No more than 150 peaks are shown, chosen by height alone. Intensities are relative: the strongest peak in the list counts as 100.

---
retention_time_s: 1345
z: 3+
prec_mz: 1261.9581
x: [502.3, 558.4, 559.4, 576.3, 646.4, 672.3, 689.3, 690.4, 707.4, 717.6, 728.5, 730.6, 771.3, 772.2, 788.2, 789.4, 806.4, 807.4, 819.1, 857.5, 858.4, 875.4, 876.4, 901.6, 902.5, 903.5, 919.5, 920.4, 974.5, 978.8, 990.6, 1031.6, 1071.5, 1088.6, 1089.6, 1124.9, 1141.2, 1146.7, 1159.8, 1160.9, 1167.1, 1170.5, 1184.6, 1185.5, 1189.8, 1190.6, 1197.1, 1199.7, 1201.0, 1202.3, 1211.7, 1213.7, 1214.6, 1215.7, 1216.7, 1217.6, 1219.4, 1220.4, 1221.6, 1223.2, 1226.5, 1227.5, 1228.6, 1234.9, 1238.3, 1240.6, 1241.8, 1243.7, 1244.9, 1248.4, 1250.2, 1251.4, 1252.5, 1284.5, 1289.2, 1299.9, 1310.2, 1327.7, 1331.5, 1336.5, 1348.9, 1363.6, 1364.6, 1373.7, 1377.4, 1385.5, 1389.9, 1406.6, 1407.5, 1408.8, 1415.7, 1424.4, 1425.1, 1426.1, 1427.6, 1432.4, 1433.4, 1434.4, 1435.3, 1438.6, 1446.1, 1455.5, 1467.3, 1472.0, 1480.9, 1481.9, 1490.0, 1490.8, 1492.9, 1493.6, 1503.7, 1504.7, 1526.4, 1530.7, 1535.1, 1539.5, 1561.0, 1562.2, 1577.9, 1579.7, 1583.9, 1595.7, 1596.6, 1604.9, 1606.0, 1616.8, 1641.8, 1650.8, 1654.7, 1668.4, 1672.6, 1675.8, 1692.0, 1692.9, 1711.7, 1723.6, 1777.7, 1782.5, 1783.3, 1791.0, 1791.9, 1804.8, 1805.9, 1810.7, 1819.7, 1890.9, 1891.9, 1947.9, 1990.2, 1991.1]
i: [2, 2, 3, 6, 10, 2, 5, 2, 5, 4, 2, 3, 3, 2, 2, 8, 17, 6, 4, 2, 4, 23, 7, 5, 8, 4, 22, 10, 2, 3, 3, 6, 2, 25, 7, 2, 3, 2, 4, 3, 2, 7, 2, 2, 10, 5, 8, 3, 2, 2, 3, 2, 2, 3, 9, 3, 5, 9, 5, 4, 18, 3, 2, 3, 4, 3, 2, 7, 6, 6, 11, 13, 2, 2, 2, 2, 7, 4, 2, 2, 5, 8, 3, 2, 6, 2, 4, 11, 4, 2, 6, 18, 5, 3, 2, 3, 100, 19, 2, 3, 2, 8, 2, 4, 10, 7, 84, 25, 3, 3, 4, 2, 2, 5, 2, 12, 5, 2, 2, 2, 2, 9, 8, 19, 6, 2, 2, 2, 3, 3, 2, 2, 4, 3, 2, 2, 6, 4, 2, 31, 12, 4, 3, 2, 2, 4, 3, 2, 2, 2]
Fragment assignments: 502.3 y5, 646.4 y7, 875.4 y10, 974.5 y11, 1031.6 y12, 1088.6 y13, 1216.7 y14, 1492.9 y16, 990.6 y21^2, 1189.8 y25^2, 1327.7 y27^2, 1433.4 y29^2, 1490.0 y30^2, 1539.5 y31^2, 1604.9 y32^2, 576.3 b5, 707.4 b6, 806.4 b7, 919.5 b8, 1243.7 b11, 1406.6 b12, 1692.0 b15, 1455.5 b27^2, 1791.0 b35^2, 858.4 y10-NH3, 1424.4 y29-H2O^2, 1480.9 y30-H2O^2, 689.3 b6-H2O, 789.4 b7-NH3, 902.5 b8-NH3, 807.4 b7 iso1, 876.4 y10 iso1, 903.5 b8-NH3 iso1, 920.4 b8 iso1, 1089.6 y13 iso1, 1217.6 y14 iso1, 1407.5 b12 iso1, 1692.9 b15 iso1
Leading candidate: SQFNVMVLPNLYGDILTDEAAEFQGGVGTAGSANIGK (high, 99%)
Theoretical neutral mass: 3782.8462 Da
Mass error: +1.7 ppm
Bond coverage: 18 of 36

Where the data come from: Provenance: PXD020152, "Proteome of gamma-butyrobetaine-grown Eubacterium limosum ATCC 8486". Organism of origin: Eubacterium limosum. Recorded for this sample: strain: ATCC 8486; genome: CP019962.1; material: cells; treatment: gamma-butyrobetaine as growth substrate; dose: 50 mM; medium: defined anaerobic low salt medium. Digestion of the proteins employed trypsin. Instrument for these spectra: Orbitrap Fusion. Fragment m/z values are accurate only to about 0.5.